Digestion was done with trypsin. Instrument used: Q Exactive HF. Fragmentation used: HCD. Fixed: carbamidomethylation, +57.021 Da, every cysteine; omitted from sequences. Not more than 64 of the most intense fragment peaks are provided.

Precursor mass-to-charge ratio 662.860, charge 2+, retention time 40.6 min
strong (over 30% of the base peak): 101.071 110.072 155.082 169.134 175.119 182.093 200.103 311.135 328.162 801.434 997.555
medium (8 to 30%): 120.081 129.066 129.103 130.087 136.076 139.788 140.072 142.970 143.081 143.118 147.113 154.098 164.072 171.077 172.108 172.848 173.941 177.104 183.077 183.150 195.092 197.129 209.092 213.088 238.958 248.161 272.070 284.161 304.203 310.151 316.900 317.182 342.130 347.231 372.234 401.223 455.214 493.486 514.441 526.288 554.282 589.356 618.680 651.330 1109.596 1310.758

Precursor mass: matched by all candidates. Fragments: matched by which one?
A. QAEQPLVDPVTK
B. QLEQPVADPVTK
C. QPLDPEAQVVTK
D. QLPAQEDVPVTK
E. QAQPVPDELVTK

Select E (QAQPVPDELVTK). The number of matched b and y ions is 4 for A, 3 for B, 3 for C, 3 for D and 9 for E.

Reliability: 99%
Interpreted peaks: 101.07 a1, 129.10 y1-H2O, 130.09 y1-NH3, 147.11 y1, 169.13 internal PV-CO, 172.11 a2, 182.09 b2-H2O, 183.08 b2-NH3, 197.13 internal PV, 200.10 b2, 213.09 internal PD, 248.16 y2, 310.15 b3-H2O, 311.14 b3-NH3, 328.16 b3, 342.13 internal PDE, 347.23 y3, 401.22 y7²⁺, 455.21 internal PDEL, 554.28 internal PDELV, 589.36 y5, 801.43 y7, 997.56 y9